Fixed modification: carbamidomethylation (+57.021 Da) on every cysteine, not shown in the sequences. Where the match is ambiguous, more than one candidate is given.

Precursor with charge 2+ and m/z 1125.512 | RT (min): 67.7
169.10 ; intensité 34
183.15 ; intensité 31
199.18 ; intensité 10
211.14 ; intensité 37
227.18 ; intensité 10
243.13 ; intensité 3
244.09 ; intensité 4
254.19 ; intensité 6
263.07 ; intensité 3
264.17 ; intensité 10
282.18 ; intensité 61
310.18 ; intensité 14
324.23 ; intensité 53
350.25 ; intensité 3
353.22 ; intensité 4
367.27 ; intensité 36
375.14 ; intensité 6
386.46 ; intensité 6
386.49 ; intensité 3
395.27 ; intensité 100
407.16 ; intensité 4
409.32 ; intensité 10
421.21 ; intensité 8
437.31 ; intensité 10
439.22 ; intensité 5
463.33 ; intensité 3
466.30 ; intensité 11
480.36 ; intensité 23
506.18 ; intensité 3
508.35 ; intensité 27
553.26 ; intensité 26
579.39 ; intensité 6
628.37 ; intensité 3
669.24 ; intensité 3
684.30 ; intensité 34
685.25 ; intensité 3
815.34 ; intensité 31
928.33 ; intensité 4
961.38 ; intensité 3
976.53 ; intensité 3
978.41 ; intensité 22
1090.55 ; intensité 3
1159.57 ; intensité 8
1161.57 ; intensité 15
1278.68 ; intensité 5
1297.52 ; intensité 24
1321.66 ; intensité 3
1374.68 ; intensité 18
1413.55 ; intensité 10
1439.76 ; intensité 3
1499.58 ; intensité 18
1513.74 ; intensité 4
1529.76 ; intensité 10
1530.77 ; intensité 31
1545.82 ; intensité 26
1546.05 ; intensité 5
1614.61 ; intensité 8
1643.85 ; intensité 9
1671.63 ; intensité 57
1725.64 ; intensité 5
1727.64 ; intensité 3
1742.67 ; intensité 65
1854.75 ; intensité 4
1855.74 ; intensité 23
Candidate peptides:
1. APILIAGDSDGDFYMMNEYK (prob. 99%)
Modifications: none
Explained intensity: 79%
Backbone bonds with an ion: 14 of 19
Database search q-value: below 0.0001
Observed mass: 2249.009 Da
Residues whose order the peaks leave open: A1-P2, S9-D10, G11-F13, Y19-K20
Fragment assignments:
169.10 ; intensité 34 "b2"
183.15 ; intensité 31 "int. PI-CO"
199.18 ; intensité 10 "int. IL-CO"
211.14 ; intensité 37 "int. PI"
227.18 ; intensité 10 "int. IL"
243.13 ; intensité 3 "?"
244.09 ; intensité 4 "int. NE"
254.19 ; intensité 6 "a3"
263.07 ; intensité 3 "?"
264.17 ; intensité 10 "b3-H2O"
282.18 ; intensité 61 "b3"
310.18 ; intensité 14 "y2"
324.23 ; intensité 53 "int. PIL"
350.25 ; intensité 3 "?"
353.22 ; intensité 4 "?"
367.27 ; intensité 36 "a4"
375.14 ; intensité 6 "int. MNE"
386.46 ; intensité 6 "?"
386.49 ; intensité 3 "?"
395.27 ; intensité 100 "b4"
407.16 ; intensité 4 "int. NEY"
409.32 ; intensité 10 "?"
421.21 ; intensité 8 "y3-H2O"
437.31 ; intensité 10 "int. PILI"
439.22 ; intensité 5 "y3"
463.33 ; intensité 3 "?"
466.30 ; intensité 11 "?"
480.36 ; intensité 23 "a5"
506.18 ; intensité 3 "int. MMNE"
508.35 ; intensité 27 "b5"
553.26 ; intensité 26 "y4"
579.39 ; intensité 6 "b6"
628.37 ; intensité 3 "?"
669.24 ; intensité 3 "?"
684.30 ; intensité 34 "y5"
685.25 ; intensité 3 "?"
815.34 ; intensité 31 "y6"
928.33 ; intensité 4 "?"
961.38 ; intensité 3 "y7-NH3"
976.53 ; intensité 3 "?"
978.41 ; intensité 22 "y7"
1090.55 ; intensité 3 "?"
1159.57 ; intensité 8 "?"
1161.57 ; intensité 15 "?"
1278.68 ; intensité 5 "?"
1297.52 ; intensité 24 "y10"
1321.66 ; intensité 3 "?"
1374.68 ; intensité 18 "?"
1413.55 ; intensité 10 "?"
1439.76 ; intensité 3 "?"
1499.58 ; intensité 18 "y12"
1513.74 ; intensité 4 "?"
1529.76 ; intensité 10 "?"
1530.77 ; intensité 31 "?"
1545.82 ; intensité 26 "?"
1546.05 ; intensité 5 "?"
1614.61 ; intensité 8 "y13"
1643.85 ; intensité 9 "?"
1671.63 ; intensité 57 "y14"
1725.64 ; intensité 5 "y15-NH3"
1727.64 ; intensité 3 "?"
1742.67 ; intensité 65 "y15"
1854.75 ; intensité 4 "?"
1855.74 ; intensité 23 "y16"

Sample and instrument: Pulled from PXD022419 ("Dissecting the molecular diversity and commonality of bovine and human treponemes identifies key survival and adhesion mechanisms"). Sample details: organism: Treponema phagedenis; material: cell pellet. Enzyme used for proteolysis: trypsin. Note that the instrument was Q Exactive.